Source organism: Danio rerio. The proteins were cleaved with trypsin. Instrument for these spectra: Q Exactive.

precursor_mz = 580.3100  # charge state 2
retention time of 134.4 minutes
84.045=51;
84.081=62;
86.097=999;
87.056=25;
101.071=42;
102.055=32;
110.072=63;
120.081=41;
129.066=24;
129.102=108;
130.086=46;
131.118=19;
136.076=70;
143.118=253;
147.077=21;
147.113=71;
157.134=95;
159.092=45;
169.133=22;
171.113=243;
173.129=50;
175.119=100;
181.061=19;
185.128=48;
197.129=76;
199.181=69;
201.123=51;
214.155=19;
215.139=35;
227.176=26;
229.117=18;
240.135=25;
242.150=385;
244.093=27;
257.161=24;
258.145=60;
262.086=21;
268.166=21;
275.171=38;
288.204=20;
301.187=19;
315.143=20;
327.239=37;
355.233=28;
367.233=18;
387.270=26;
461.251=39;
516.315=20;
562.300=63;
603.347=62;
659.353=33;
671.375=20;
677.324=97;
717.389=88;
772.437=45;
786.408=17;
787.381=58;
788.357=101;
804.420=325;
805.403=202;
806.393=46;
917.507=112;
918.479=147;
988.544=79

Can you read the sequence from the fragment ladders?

The precursor ion at m/z 580.3100 carries charge 2+, so its neutral mass is 1158.605 Da.

y series, reading in from the C-terminus, initial value water plus a proton (19.018):
y1 147.113: +128.095 = K
y2 275.171: +128.058 = Q
y3 461.251: +186.080 = W
y4 562.300: +101.049 = T
y5 677.324: +115.024 = D
Mass difference, last y ion to MH+: 482.29 = a gap, not read here

In the b series, reading runs from the N-terminus and begins at a proton (1.007):
b 129.066: +128.059 = a gap that could be Q, or A + G
b 242.150: +113.084 = L/I
b 355.233: +113.083 = L/I

Joining the ladders at b 355.233 and y 677.324: 128.06 = Q

Together the steps give (128.059 Da)LLQDTWQK, with each open stretch written as its mass. Each L may be isoleucine.

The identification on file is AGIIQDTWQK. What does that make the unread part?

128.059: AG, 128.059 by calculation
The peptide's calculated mass is 1158.603 Da.

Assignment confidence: 0.99
Ions assigned: 147.113 y1, 275.171 y2, 461.251 y3, 562.300 y4, 677.324 y5, 129.066 b2, 242.150 b3, 355.233 b4, 129.102 y1-18, 130.086 y1-17, 257.161 y2-18, 258.145 y2-17, 788.357 y6-17, 101.071 a2, 214.155 a3, 327.239 a4, 199.181 II-28 internal, 227.176 II internal, 244.093 QD internal, 315.143 WQ internal, 84.045 Imm-Q-17, 84.081 Imm-K-17, 86.097 Imm-L/I, 159.092 Imm-W
Probably co-isolated: GLALSNSEVIR (2+, m/z 579.83): 171.113 b2, 175.119 y1, 288.204 y2, 387.270 y3, 516.315 y4, 603.347 y5, 717.389 y6, 804.420 y7, 917.507 y8, 988.544 y9